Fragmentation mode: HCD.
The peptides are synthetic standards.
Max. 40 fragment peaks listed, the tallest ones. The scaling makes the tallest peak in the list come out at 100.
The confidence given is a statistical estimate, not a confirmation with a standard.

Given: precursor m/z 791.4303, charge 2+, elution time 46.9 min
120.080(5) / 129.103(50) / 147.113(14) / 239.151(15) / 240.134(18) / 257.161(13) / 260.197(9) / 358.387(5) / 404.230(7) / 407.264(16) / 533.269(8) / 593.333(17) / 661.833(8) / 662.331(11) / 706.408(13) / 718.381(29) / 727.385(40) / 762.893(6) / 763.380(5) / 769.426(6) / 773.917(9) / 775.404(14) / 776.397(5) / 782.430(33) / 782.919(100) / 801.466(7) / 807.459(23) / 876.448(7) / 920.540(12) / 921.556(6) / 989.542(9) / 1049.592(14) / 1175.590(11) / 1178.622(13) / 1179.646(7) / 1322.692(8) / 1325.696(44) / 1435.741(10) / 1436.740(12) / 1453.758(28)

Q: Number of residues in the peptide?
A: 13 amino acid residues.

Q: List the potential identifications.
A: KQFEELTLGEFLK
How sure: high

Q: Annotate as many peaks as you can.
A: precursor-NH3 2+ at 782.919 | y1-H2O at 129.103 | y11 at 1325.696 | y12 2+ at 727.385 | precursor-H2O 2+ at 782.430 | b12 2+ at 718.381 | y12 at 1453.758 | y7 at 807.459 | b2-NH3 at 240.134 | y5 at 593.333 | y3 at 407.264 | b2-H2O at 239.151 | y1 at 147.113 | y9 at 1049.592 | b6 at 775.404 | y6 at 706.408 | b2 at 257.161 | y10 at 1178.622 | y8 at 920.540 | y12-NH3 at 1436.740 | b10 at 1175.590 | b11 2+ isotope at 662.331 | b12 at 1435.741 | b8 at 989.542 | y2 at 260.197 | b4 at 533.269 | b11 2+ at 661.833 | b3 at 404.230 | b7 at 876.448 | imm. F at 120.080

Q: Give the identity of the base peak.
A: You are looking at precursor-NH3 2+ at m/z 782.919, which corresponds to the whole peptide after loss of ammonia.